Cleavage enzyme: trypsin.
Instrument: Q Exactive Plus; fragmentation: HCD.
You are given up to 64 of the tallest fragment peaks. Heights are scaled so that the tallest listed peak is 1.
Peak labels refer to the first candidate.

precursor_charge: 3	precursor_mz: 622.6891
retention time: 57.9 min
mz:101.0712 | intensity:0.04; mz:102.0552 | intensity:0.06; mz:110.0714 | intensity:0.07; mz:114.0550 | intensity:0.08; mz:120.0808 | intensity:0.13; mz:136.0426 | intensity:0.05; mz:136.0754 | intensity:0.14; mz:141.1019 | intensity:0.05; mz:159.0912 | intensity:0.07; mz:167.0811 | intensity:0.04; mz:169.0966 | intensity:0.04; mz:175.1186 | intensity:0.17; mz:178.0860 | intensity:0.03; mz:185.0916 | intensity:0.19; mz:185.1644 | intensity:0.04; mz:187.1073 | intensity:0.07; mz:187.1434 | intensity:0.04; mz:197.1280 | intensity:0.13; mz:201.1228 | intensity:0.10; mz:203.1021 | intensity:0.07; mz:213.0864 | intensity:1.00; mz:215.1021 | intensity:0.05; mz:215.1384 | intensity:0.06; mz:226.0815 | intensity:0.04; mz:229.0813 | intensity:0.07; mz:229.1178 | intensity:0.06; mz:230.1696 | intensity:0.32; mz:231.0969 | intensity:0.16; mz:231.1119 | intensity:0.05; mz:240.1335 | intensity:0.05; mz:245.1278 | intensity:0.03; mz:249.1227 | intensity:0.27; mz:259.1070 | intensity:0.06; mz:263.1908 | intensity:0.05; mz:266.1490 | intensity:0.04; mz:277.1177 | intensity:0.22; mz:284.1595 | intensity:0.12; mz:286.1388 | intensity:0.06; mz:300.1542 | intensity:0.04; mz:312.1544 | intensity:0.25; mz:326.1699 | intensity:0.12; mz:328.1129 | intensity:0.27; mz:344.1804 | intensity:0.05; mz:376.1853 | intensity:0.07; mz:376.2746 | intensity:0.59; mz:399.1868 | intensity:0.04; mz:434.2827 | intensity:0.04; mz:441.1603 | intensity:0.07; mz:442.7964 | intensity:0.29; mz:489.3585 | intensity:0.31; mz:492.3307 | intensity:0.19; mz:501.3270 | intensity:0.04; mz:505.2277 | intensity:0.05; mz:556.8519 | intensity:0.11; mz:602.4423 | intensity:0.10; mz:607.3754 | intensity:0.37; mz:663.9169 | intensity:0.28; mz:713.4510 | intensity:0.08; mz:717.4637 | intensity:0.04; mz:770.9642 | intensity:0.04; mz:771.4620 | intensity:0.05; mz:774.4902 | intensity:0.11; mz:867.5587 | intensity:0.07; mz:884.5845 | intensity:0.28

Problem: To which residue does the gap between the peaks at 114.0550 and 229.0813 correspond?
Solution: For a gap of 115.0263, the match is aspartate (D), with residue mass 115.0269.

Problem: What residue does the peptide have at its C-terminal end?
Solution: Arginine, symbol R.

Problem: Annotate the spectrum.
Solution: 175.1186 [y1], 884.5845 [y6], 442.7964 [y6^2], 492.3307 [y7^2], 556.8519 [y8^2], 607.3754 [y9^2], 663.9169 [y10^2], 713.4510 [y11^2], 770.9642 [y12^2], 114.0550 [b1], 229.0813 [b2], 441.1603 [b4], 867.5587 [y6-NH3], 434.2827 [y6-NH3^2], 240.1335 [PAA internal], 312.1544 [PDV internal], 326.1699 [EVP internal], 328.1129 [DPD internal], 344.1804 [LTE internal], 102.0552 [immonium E], 230.1696 [intact tag], 771.4620 [y12^2 isotope]

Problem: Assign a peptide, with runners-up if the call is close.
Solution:
- [+42.0106]-ADPDVLTEVPAALK[+229.1629]R - very strong, 99%

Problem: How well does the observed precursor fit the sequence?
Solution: The calculated m/z equals 622.6893; accordingly, the error equals -0.3 ppm.

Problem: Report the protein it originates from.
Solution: General transcription factor IIE subunit 1 (Gtf2e1, Q9D0D5), residues 2 to 16 (other genes whose proteins hold it: 1).

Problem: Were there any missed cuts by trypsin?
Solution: Count: 1. Location: after K14.

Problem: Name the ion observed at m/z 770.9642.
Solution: m/z 770.9642, ion y12^2, the last 12 residues (DVLTEVPAALKR), charge 2+.